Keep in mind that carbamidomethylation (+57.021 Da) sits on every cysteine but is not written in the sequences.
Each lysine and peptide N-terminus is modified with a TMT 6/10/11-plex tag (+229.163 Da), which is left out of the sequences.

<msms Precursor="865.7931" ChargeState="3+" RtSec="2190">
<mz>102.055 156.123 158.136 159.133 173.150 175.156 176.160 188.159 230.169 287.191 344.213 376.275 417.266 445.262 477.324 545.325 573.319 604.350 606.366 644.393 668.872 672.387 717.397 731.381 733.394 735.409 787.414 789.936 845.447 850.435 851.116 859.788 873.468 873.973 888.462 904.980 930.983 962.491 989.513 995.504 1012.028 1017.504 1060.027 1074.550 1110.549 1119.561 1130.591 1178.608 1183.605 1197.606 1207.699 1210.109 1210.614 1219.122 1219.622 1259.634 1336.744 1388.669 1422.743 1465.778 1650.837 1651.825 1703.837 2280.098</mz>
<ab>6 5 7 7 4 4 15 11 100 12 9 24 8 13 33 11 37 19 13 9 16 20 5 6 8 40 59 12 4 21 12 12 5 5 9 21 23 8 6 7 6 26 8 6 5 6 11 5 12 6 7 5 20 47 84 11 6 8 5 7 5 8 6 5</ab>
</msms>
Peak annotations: 376.275 y1, 477.324 y2, 606.366 y3, 735.409 y4, 850.435 y5, 1207.699 y6, 604.350 y6++, 1336.744 y7, 668.872 y7++, 1465.778 y8, 733.394 y8++, 789.936 y9++, 904.980 y11++, 962.491 y12++, 1012.028 y13++, 287.191 b1, 344.213 b2, 445.262 b3, 573.319 b4, 672.387 b5, 787.414 b6, 888.462 b7, 1017.504 b8, 1130.591 b9, 1259.634 b10, 1388.669 b11, 873.468 b12++, 930.983 b13++, 995.504 b14++, 1060.027 b15++, 1110.549 b16++, 717.397 y4-H2O, 845.447 y10-H2O++, 417.266 a3, 545.325 a4, 644.393 a5, 989.513 a8, 859.788 parent-H2O+++, 731.381 internal-EEKD, 102.055 imm E, 230.169 whole tag, 873.973 b12++ isotope
Best candidate: GGTQVDTEIEEKDEETK
Match confidence: 99%
Modifications: only the fixed ones | Intensity explained: 70% | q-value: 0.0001 | Protein's organism: Homo sapiens | Neutral mass: 2594.357 Da | Residues the ladder does not order: none

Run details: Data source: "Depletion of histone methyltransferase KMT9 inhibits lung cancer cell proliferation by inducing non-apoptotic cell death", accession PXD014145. The analysed material came from Homo sapiens. Conditions of this sample: strain: A549; material: cells; time: 3 days after transfection; medium: DMEM with 10% fetal calf serum; mixed conditions: siControl and siKMT9alpha knock-down, 4 replicates each. Proteins were proteolysed with trypsin. Mass spectrometer Q Exactive, fragmentation HCD.